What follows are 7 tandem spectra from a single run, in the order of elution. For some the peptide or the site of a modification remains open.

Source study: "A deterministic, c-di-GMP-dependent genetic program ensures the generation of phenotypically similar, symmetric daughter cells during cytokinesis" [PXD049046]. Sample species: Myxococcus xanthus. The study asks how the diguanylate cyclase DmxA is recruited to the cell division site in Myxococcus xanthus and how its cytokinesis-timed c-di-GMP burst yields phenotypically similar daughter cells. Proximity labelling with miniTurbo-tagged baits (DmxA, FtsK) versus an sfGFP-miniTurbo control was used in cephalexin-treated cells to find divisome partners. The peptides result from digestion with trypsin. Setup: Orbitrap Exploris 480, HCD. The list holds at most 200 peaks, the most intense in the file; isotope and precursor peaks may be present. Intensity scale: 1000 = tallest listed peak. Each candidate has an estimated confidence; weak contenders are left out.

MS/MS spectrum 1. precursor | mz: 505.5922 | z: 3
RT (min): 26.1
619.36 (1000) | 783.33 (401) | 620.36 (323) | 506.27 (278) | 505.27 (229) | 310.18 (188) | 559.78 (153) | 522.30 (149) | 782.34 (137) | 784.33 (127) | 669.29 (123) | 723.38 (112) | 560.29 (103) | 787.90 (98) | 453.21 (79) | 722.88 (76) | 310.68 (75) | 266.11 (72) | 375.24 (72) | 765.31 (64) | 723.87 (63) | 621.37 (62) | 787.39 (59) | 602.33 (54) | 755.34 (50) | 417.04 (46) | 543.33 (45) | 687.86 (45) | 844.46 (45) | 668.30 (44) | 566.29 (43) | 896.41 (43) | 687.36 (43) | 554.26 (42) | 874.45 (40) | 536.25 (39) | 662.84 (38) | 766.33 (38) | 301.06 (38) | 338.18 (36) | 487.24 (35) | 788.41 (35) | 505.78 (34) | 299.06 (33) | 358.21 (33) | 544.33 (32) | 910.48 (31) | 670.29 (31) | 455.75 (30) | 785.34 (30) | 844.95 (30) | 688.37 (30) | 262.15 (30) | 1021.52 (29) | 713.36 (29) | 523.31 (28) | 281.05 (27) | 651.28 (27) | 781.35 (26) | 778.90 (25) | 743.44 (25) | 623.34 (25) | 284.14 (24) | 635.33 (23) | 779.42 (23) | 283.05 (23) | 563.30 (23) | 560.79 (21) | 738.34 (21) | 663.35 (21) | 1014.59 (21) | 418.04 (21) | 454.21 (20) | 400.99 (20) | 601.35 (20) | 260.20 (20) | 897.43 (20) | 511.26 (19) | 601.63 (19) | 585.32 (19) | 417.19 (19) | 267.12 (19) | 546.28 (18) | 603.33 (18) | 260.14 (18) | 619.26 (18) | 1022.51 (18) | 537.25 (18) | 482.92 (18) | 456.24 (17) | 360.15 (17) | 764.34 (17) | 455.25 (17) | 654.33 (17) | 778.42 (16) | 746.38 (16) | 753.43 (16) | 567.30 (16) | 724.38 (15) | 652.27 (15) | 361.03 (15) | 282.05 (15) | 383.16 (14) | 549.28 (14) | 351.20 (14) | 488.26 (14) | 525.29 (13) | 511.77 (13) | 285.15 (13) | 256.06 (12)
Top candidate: HSLDTN[Deamidated]NIPFLSR
Assignment confidence: highly likely
Not ruled out: HSLDTNN[Deamidated]IPFLSR (less likely)
Modifications: deamidation on N6; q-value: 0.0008
What each peak is for the leading candidate: y2 +SR 262.15, y3 +L 375.24, y4 +F 522.30, y5 +P 619.36, y5++ 310.18, b3 +HSL 338.18, b4 +D 453.21, b5 +T 554.26, b6 +N[Deamidated] 669.29, b7 +N 783.33, b8 +I 896.41, y3-NH3 358.21, y5-H2O 601.35, y5-NH3 602.33, b5-H2O 536.25, b6-H2O 651.28, b7-H2O 765.31, b7-H2O++ 383.16, y5++ iso1 310.68, b4 iso1 454.21, y4 iso1 523.31, y5-NH3 iso1 603.33, y5 iso1 620.36, b6 iso1 670.29, b7 iso1 784.33, b7 iso2 785.34

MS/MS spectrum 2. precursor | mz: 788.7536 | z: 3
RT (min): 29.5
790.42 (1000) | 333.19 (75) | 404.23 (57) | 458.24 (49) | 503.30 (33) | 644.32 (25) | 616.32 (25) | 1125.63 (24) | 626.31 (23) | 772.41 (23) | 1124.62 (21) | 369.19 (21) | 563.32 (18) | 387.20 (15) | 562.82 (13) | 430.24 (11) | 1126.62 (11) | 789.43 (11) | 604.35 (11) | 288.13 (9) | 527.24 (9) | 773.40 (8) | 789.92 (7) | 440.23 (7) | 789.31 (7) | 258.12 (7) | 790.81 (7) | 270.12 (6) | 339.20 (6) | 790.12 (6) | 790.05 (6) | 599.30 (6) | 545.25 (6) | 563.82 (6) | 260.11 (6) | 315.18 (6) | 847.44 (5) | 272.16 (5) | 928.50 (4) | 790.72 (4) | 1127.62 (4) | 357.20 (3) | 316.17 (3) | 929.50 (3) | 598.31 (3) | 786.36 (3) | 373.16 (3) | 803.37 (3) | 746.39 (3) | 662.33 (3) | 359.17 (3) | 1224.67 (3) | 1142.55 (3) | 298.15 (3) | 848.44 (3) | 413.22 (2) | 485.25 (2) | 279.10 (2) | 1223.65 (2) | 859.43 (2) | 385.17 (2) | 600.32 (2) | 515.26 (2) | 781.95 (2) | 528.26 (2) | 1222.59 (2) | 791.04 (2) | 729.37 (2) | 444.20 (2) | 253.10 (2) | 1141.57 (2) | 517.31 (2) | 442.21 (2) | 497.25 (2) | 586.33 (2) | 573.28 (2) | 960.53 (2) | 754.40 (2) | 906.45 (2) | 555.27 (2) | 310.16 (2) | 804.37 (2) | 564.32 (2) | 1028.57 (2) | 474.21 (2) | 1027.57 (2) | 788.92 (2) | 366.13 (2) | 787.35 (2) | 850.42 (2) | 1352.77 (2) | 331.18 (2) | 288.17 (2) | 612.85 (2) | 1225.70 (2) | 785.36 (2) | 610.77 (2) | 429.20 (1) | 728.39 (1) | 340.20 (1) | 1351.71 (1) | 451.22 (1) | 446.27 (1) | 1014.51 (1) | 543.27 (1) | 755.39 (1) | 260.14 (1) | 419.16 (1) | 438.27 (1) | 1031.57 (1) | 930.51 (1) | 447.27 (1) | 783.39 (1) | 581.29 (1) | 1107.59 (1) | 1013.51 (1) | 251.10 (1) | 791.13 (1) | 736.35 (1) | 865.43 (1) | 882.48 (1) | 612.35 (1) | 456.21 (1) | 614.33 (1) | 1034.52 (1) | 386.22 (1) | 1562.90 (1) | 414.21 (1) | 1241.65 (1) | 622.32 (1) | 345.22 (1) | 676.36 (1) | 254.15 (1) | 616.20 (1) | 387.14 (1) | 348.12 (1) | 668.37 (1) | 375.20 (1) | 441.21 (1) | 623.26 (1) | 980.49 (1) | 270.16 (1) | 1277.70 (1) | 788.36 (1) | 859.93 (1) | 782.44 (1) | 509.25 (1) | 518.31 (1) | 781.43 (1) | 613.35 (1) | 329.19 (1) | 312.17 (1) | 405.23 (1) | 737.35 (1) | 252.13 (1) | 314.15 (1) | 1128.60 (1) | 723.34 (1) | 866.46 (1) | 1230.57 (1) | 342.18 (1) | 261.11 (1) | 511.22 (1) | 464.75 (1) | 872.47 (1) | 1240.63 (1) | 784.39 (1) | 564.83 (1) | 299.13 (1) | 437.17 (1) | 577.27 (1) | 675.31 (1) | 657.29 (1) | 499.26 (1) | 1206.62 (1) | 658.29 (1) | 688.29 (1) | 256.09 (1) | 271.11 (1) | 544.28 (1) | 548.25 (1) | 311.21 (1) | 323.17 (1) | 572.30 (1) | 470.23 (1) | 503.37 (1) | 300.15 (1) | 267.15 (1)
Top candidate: not identified

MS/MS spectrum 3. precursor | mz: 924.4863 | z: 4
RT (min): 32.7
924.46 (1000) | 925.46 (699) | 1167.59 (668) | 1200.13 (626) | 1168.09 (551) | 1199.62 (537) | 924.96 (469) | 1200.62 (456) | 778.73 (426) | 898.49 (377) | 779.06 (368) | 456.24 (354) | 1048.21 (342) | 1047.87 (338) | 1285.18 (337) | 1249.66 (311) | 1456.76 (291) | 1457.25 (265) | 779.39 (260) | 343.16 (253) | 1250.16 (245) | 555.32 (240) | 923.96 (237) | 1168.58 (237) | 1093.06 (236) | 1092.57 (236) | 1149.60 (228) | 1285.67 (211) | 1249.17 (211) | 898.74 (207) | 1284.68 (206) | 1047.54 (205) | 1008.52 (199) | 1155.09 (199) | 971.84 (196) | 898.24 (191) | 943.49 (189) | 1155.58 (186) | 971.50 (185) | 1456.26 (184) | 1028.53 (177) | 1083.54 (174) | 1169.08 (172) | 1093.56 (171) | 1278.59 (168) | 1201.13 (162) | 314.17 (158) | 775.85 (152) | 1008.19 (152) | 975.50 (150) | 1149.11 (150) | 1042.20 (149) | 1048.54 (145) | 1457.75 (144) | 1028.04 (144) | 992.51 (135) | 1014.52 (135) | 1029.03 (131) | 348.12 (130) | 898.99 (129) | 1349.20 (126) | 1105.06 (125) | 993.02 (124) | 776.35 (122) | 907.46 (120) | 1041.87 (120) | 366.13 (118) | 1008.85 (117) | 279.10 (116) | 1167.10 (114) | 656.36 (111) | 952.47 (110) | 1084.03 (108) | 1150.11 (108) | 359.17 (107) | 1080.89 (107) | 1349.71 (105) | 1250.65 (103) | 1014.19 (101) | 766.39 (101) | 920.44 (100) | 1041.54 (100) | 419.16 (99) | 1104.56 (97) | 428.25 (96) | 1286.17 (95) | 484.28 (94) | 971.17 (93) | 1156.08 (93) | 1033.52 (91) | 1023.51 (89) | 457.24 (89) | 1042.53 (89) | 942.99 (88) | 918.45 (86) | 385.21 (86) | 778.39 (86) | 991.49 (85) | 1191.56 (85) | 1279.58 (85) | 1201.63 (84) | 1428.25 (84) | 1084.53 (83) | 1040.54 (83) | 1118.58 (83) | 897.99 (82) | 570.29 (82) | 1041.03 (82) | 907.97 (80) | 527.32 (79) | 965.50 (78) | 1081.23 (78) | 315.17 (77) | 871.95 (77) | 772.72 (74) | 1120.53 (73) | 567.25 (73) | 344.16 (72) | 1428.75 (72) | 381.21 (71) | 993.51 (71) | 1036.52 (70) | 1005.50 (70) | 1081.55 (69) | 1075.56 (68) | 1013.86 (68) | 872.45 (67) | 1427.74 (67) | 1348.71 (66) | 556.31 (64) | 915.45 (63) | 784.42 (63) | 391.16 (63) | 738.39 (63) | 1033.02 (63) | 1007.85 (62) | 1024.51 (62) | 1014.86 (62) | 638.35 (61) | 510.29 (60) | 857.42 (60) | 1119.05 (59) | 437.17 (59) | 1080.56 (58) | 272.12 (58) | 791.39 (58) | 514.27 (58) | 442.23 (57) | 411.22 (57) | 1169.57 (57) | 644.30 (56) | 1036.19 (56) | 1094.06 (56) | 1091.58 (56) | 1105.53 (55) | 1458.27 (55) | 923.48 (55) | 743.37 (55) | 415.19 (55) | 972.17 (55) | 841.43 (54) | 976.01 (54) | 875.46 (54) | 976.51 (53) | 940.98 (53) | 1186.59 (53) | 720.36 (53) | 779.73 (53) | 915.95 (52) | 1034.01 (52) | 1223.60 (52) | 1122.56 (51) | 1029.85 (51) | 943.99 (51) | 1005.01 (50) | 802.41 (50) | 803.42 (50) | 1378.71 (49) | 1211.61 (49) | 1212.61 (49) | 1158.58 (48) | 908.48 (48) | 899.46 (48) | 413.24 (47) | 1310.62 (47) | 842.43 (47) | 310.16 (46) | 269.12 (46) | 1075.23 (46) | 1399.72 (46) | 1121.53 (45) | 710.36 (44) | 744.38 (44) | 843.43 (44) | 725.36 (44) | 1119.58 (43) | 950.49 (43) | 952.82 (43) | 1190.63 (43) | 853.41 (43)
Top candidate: AAAELVTQGGTQAVTLEAVAAHAGVTKGGLQHHFK[Biotin]
Assignment confidence: about even
Not ruled out: AAAELVTQGGTQAVTLEAVAAHAGVTK[Biotin]GGLQHHFK (less likely)
What each peak is for the leading candidate: y10 1378.71, y13++ +AGV 803.42, y14++ +H 871.95, y15++ +A 907.46, y16++ +A 942.99, y17++ +V 992.51, y18++ +A 1028.04, y19++ +E 1092.57, y20++ +L 1149.11, y20+++ 766.39, y21++ +T 1199.62, y22++ +V 1249.17, y23++ +A 1284.68, y24++ +Q 1348.71, y24+++ 899.46, y26++ +GT 1427.74, y27++ +G 1456.26, y27+++ 971.17, y28+++ +Q 1013.86, y29+++ +T 1047.54, y30+++ +V 1080.56, b4 343.16, b5 +L 456.24, b6 +V 555.32, b7 +T 656.36, b8 +Q 784.42, b9 +G 841.43, y19-H2O++ 1083.54, y21-H2O++ 1190.63, b7-H2O 638.35, a4 315.17, a5 428.25, a6 527.32, int(AAE) 272.12, int(AEL) 314.17, int(TQGG) 344.16, int(AELV) 413.24, b9 iso1 842.43, y14++ iso1 872.45, y15++ iso1 907.97, y16++ iso1 943.49, y16++ iso2 943.99, y27+++ iso1 971.50, y27+++ iso2 971.84, y17++ iso1 993.02, y28+++ iso1 1014.19, y28+++ iso2 1014.52, y28+++ iso3 1014.86, y18++ iso1 1028.53, y18++ iso2 1029.03, y29+++ iso1 1047.87, y29+++ iso2 1048.21, y29+++ iso3 1048.54, y30+++ iso1 1080.89, y30+++ iso2 1081.23, y19-H2O++ iso1 1084.03, y19-H2O++ iso2 1084.53, y21++ iso1 1200.13, y21++ iso2 1200.62, y21++ iso3 1201.13, y23++ iso1 1285.18, y26++ iso1 1428.25, y26++ iso2 1428.75, y27++ iso1 1456.76, y27++ iso2 1457.25, y27++ iso3 1457.75

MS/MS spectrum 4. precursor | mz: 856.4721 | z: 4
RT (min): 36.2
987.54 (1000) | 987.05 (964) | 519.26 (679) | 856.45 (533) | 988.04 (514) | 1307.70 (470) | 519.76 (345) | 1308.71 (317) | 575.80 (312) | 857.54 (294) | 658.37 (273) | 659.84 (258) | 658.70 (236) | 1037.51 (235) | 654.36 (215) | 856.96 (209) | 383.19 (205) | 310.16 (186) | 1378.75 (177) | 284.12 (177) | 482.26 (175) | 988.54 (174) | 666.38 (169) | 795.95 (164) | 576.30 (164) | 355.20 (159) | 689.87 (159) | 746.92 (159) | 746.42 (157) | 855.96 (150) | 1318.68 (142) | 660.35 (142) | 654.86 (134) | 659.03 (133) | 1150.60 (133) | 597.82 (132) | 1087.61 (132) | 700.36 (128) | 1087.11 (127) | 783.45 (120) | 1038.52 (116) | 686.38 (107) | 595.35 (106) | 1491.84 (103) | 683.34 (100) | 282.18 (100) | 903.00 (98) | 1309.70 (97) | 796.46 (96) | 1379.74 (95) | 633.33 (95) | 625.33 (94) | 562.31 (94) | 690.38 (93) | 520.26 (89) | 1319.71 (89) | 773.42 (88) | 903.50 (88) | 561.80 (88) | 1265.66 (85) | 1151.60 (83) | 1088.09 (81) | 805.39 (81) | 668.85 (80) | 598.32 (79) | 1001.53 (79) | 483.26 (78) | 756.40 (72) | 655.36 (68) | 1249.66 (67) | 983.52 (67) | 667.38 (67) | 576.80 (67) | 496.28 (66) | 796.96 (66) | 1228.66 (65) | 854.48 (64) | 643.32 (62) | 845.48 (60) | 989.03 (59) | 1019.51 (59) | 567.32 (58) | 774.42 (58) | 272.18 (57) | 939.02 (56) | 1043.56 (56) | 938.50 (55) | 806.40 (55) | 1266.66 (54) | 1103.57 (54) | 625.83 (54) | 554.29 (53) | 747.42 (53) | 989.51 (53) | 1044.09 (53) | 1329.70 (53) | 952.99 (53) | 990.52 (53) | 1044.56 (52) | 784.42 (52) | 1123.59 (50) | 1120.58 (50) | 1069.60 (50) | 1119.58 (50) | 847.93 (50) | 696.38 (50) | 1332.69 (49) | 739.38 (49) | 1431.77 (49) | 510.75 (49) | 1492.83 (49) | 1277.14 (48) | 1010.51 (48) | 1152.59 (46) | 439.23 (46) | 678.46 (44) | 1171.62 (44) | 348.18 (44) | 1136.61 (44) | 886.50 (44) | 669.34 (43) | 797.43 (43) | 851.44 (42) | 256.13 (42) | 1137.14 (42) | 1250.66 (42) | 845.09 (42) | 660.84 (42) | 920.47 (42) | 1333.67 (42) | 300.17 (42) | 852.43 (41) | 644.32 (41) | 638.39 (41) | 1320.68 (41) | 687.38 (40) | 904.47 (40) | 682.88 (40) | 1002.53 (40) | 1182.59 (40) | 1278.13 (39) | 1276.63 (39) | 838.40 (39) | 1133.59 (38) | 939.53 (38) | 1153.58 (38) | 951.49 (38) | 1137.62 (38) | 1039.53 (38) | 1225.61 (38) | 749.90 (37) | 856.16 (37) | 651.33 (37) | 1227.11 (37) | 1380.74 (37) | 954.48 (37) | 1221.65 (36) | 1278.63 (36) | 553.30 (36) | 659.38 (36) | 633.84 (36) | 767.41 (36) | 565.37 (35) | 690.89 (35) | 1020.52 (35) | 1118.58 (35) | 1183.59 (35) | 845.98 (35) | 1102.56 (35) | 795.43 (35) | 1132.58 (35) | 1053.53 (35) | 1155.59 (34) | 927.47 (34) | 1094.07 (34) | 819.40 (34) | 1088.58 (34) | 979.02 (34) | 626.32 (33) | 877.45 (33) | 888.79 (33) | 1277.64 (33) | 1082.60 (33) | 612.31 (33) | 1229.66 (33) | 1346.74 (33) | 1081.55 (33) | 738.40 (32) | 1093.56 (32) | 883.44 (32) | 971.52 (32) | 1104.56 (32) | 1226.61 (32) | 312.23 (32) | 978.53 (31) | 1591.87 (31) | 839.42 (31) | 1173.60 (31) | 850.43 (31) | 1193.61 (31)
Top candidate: SPAVQAEK[Biotin]LVSIPADVVLAPQVEAPRQPTGK via the M+1 peak
Assignment confidence: highly likely
Not ruled out: -
Modifications: biotinylation on K8; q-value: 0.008; Protein: Phosphoribosyl transferase (HNV28_31810, A0A7Y4IP55); Species: Myxococcus xanthus
What each peak is: y6 686.38, y7 +P 783.45, y8 +A 854.48, y9 +E 983.52, y10 +V 1082.60, y12 +PQ 1307.70, y12++ 654.36, y13 +A 1378.75, y13++ 689.87, y14 +L 1491.84, y14++ 746.42, y15++ +V 795.95, y16++ +V 845.48, y17++ +D 903.00, y18++ +A 938.50, y19++ +P 987.05, y19+++ 658.37, y21++ +SI 1087.11, b3 +SPA 256.13, b4 +V 355.20, b6 +QA 554.29, b7 +E 683.34, b8 +K[Biotin] 1037.51, b8++ 519.26, b9 +L 1150.60, b9++ 575.80, b10 +V 1249.66, b10++ 625.33, b11++ +S 668.85, y11-NH3 1193.61, y19-NH3++ 978.53, b8-H2O 1019.51, b8-NH3++ 510.75, b9-H2O 1132.58, b9-NH3 1133.59, b11-H2O 1318.68, b11-H2O++ 659.84, b12-H2O 1431.77, int(IPA) 282.18, int(PAD) 284.12, int(VVL) 312.23, int(PADV) 383.19, int(PADVV) 482.26, int(PADVVL) 595.35, int(EK[Biotin]LV) 696.38, int(PADVV) iso1 483.26, b8++ iso1 519.76, b8++ iso2 520.26, b9++ iso1 576.30, b9++ iso2 576.80, b10++ iso1 625.83, y12++ iso1 654.86, y12++ iso2 655.36, y19+++ iso1 658.70, y19+++ iso2 659.03, b11-H2O++ iso1 660.35, y6 iso1 687.38, y13++ iso1 690.38, y13++ iso2 690.89, y14++ iso1 746.92, y14++ iso2 747.42, y16++ iso1 845.98, y17++ iso1 903.50, y19-NH3++ iso1 979.02, y19++ iso1 987.54, y19++ iso2 988.04, y19++ iso3 988.54, b8-H2O iso1 1020.52, b8 iso1 1038.52, y21++ iso1 1087.61, b9 iso1 1151.60, b10 iso1 1250.66, y12 iso1 1308.71

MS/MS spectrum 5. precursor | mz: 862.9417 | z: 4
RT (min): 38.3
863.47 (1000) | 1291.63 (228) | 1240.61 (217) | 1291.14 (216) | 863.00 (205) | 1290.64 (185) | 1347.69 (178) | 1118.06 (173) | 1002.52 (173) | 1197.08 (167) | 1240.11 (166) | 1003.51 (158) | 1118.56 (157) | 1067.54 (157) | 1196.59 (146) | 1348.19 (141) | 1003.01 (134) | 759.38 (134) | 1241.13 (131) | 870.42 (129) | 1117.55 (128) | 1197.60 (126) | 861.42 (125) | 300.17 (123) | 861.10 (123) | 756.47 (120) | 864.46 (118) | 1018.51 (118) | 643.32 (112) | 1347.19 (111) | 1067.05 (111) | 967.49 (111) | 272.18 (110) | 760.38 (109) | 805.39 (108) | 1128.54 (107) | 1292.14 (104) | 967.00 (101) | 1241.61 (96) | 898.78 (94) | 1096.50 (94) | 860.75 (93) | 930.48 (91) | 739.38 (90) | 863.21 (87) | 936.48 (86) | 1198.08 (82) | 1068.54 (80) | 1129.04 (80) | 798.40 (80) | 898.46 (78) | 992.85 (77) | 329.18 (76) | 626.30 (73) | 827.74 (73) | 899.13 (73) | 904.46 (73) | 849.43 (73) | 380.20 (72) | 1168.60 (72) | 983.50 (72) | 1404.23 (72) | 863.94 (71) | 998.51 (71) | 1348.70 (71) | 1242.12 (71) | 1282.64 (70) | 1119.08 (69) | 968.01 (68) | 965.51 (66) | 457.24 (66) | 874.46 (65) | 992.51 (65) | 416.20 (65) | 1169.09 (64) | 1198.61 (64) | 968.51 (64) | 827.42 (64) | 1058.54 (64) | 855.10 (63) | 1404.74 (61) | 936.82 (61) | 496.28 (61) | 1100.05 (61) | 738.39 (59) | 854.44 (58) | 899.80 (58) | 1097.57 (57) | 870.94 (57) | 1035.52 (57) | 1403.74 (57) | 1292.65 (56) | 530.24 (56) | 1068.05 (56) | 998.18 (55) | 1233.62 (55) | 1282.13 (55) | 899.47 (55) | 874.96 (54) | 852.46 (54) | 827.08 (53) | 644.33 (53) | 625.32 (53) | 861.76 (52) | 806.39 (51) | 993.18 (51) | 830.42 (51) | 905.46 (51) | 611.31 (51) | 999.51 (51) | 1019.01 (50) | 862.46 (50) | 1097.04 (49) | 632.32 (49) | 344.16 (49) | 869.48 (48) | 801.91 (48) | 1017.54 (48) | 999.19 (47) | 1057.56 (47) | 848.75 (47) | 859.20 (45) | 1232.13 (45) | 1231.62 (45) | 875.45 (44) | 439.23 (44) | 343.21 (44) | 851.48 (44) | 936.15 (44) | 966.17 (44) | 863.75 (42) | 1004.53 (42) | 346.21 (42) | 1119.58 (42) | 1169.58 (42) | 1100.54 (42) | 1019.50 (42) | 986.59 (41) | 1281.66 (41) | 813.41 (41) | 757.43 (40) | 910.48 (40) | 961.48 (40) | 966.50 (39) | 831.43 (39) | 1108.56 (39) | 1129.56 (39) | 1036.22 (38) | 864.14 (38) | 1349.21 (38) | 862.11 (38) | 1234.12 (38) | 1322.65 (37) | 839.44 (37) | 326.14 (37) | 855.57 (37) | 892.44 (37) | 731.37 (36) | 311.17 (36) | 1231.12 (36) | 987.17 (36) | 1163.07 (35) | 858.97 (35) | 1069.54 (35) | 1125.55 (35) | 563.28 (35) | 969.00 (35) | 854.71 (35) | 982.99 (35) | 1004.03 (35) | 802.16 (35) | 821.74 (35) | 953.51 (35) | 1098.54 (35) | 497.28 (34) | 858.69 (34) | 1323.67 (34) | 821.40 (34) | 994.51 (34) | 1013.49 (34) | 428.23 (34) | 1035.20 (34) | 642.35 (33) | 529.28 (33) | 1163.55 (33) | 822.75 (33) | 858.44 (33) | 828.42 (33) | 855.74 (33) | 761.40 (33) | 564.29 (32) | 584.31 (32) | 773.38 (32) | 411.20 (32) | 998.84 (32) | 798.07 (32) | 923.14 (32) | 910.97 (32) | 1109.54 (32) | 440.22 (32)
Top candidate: INTQWLLTSGTTEANAWK[Biotin]STLVGHDTFTK via the M+2 peak
Assignment confidence: less likely
Not ruled out: -
What each peak is: y4 496.28, y5 +D 611.31, y7 +GH 805.39, y8 +V 904.46, y9 +L 1017.54, b3 +INT 329.18, b4 +Q 457.24, b5 +W 643.32, b7 +LL 869.48, b9 +TS 1057.56, b3-H2O 311.17, b4-H2O 439.23, b4-NH3 440.22, b5-H2O 625.32, b5-NH3 626.30, b6-H2O 738.39, b6-NH3 739.38, b7-H2O 851.48, b7-NH3 852.46, b8-NH3 953.51, b10-NH3 1097.57, y7 iso1 806.39, y8 iso1 905.46

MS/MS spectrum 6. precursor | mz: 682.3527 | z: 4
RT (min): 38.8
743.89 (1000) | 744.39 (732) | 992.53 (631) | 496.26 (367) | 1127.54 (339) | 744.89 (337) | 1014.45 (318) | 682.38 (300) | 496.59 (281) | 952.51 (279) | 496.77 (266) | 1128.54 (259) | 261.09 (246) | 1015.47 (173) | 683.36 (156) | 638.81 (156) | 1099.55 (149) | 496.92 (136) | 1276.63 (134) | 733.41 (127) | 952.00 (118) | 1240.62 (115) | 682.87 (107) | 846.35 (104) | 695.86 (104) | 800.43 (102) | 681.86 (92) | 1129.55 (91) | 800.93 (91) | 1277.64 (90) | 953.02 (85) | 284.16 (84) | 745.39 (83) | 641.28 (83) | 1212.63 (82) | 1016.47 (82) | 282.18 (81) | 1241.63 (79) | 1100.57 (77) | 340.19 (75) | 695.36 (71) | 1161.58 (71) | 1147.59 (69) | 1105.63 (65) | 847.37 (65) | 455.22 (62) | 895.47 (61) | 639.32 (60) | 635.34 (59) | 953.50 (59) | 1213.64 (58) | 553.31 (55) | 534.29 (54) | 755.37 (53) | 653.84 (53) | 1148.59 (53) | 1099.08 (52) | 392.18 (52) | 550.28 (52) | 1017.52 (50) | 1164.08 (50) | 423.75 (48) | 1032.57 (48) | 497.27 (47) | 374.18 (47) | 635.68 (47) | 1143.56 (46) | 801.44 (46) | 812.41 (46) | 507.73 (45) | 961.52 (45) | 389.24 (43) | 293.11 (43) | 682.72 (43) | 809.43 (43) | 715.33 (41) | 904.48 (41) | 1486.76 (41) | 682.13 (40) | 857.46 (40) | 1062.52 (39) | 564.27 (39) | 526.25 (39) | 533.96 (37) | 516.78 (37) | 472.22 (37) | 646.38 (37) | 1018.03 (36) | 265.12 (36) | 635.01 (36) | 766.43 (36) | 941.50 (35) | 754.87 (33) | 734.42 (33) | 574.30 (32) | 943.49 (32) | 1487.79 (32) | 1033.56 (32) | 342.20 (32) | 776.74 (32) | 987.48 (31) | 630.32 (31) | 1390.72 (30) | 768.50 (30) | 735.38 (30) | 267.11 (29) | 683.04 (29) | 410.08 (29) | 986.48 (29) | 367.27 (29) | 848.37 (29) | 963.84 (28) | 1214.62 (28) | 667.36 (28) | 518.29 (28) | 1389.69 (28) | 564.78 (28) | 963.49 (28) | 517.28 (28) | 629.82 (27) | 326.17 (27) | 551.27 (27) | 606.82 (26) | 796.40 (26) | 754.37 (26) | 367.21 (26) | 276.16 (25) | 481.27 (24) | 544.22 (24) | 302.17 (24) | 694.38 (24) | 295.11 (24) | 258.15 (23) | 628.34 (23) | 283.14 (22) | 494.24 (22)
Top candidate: no peptide assigned

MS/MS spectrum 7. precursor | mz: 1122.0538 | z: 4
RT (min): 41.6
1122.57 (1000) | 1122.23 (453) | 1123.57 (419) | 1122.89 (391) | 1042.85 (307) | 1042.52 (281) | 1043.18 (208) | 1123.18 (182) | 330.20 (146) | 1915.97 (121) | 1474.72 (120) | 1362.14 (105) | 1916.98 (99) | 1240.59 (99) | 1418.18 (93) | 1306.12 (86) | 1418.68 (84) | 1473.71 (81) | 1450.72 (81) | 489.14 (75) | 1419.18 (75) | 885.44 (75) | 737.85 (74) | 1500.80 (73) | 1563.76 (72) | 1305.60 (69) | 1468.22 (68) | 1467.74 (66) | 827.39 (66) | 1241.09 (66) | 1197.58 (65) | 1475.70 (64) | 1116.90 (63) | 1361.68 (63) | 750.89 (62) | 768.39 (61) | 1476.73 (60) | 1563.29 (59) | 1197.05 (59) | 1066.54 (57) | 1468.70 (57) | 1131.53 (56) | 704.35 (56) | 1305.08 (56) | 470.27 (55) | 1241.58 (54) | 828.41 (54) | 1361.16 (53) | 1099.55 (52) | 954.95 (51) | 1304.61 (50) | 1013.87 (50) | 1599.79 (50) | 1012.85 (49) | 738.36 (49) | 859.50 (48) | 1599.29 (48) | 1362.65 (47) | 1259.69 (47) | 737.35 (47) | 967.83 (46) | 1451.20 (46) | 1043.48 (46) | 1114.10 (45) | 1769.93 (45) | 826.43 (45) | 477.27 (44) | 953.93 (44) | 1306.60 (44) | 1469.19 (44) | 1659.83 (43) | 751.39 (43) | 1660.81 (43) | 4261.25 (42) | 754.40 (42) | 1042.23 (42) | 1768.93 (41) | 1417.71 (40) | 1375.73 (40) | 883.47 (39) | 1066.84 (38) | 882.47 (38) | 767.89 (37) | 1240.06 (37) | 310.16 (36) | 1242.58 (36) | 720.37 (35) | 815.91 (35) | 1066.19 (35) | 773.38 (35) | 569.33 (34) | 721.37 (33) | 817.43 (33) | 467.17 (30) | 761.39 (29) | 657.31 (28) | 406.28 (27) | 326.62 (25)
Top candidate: IEVQVGQQVNAGDTLVILESMK[Biotin]M[Oxidation]EMPVEAEDGGTVKEIR
Assignment confidence: less likely
Not ruled out: IEVQVGQQVNAGDTLVILESM[Oxidation]K[Biotin]MEMPVEAEDGGTVKEIR (less likely)
What each peak is for the leading candidate: y8 859.50, y15++ 815.91, y17++ +M[Oxidation]E 953.93, y20++ +SMK[Biotin] 1240.06, y21++ +E 1304.61, y22++ +L 1361.16, b4 470.27, b5 +V 569.33, b7 +GQ 754.40, b8 +Q 882.47, b8 iso1 883.47